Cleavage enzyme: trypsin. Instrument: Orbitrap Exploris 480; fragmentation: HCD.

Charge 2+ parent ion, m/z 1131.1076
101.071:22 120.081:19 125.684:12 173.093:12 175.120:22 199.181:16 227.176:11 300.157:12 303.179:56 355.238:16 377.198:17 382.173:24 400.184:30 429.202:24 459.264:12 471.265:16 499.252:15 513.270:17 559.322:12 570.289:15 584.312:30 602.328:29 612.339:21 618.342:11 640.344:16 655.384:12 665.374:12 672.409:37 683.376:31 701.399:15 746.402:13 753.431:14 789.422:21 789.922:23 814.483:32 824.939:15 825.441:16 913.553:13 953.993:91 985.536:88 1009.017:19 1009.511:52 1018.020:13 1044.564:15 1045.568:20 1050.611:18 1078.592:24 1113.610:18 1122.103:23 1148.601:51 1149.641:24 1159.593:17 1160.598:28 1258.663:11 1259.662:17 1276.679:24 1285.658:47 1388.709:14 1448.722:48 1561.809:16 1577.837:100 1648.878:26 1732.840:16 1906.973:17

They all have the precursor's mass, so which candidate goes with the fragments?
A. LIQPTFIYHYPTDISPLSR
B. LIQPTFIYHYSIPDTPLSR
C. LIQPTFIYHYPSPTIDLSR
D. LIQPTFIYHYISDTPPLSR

Answer: A

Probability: 0.99
Assigned peaks: 953.993 = y16++ | 985.536 = y9 | 1009.511 = y17-NH3++ | 1148.601 = y10 | 1448.722 = y12 | 1285.658 = y11 | 672.409 = y6 | 683.376 = b6-NH3 | 1276.679 = b10 | 1122.103 = prec-H2O++ | 175.120 = y1 | 101.071 = immonium Q | 1009.017 = y17-H2O++ | 120.081 = immonium F | 1113.610 = b9 | 1259.662 = b10-NH3 | 1906.973 = y16 | 199.181 = a2 | 1561.809 = y13 | 355.238 = b3 | 1018.020 = y17++ | 559.322 = y5 | 655.384 = y6-NH3 | 459.264 = int. PTFI | 227.176 = b2 | 1258.663 = b10-H2O
Likely interfering peptide: VGAGDVLAPTDDVHVLVALDQR, 2+, precursor 1130.62. Ions: 303.179 = y2 | 400.184 = b5 | 499.252 = b6 | 602.328 = y5 | 612.339 = b7 | 701.399 = y6 | 814.483 = y7 | 913.553 = y8 | 1050.611 = y9 | 1577.837 = y14 | 1648.878 = y15